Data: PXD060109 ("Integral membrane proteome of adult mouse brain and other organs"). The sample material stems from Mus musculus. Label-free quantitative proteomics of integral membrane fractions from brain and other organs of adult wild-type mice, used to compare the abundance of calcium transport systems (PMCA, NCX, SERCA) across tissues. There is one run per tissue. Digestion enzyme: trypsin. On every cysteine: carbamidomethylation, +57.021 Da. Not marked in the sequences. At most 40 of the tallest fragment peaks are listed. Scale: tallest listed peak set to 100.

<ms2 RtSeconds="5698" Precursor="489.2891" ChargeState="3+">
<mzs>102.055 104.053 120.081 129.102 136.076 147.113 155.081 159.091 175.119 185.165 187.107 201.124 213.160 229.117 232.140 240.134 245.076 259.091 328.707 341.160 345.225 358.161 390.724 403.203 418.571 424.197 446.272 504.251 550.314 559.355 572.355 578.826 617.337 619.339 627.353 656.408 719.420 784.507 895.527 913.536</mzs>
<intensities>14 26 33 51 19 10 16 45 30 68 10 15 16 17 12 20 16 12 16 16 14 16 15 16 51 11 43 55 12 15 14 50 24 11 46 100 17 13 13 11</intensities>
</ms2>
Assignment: LVPGWT[Formyl]KPITIGR
Assignment confidence: probable, 90%
Formula: C69H112N18O17 | Calculated monoisotopic mass: 1464.8453 Da | Error: +0.1 ppm | Share of listed intensity explained: 57% | Organism: Mus musculus | Residues the ladder does not order: L1-V2, W5-T6
Interpreted peaks:
mz,ion
155.081,internal PG
159.091,immonium W
175.119,y1
185.165,a2
213.160,b2
232.140,y2
328.707,y6 2+
341.160,internal PGW
345.225,y3
418.571,y11 3+
446.272,y4
550.314,y9 2+
559.355,y5
578.826,y10 2+
627.353,y11 2+
656.408,y6
784.507,y7
895.527,y8-H2O